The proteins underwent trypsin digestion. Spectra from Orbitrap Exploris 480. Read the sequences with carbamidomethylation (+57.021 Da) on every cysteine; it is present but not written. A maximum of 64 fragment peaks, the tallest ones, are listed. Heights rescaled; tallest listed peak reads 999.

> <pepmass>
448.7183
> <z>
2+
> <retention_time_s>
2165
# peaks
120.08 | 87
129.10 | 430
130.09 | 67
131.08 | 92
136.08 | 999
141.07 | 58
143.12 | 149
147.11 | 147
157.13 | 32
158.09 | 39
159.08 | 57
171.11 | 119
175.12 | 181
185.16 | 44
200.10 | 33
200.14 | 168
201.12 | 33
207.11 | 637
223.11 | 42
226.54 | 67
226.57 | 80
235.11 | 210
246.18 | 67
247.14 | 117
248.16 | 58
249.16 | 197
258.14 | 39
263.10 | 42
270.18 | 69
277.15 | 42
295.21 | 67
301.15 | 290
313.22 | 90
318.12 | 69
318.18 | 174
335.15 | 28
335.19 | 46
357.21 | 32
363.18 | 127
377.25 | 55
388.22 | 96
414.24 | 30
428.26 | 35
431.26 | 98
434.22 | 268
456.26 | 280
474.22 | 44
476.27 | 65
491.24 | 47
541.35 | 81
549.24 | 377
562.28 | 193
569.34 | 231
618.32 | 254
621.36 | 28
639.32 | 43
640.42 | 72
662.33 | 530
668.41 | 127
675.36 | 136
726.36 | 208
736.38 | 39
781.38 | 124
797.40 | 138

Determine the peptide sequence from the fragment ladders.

Precursor: m/z 448.7183; charge: 2+; neutral mass: 895.422 Da.

y ions in order from the C-terminus, measured from water plus a proton (19.018):
y1 175.12: +156.10 = R
y2 335.15: +160.03 = C(+57.02)
y3 434.22: +99.07 = V
y4 549.24: +115.02 = D
y5 662.33: +113.09 = L/I
End of the y ladder to MH+: 234.10 = a gap consistent with A + Y, or F + S, or H + P

b ladder from the N-terminus, baseline proton = 1.007:
b2 235.11: +234.10 = a gap consistent with A + Y, or F + S, or H + P
b? 562.28: +327.17 = a gap, left open
From the last b ion to the whole peptide (MH+ - H2O): 316.14 = a gap consistent with C(+57.02) + R

From these steps alone: {234.10}LDVCR. I and L are not distinguished.

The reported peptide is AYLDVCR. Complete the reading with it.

234.10 = AY (calculated 234.100)
The whole peptide comes to 895.422 Da, against 895.422 measured.

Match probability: 0.98
Fragment assignments:
| m/z | ion |
|---|---|
| 136.08 | Y immonium |
| 158.09 | y1-NH3+ |
| 175.12 | y1+ |
| 207.11 | a2+ |
| 235.11 | b2+ |
| 318.12 | y2-NH3+ |
| 335.15 | y2+ |
| 434.22 | y3+ |
| 549.24 | y4+ |
| 562.28 | b5+ |
| 662.33 | y5+ |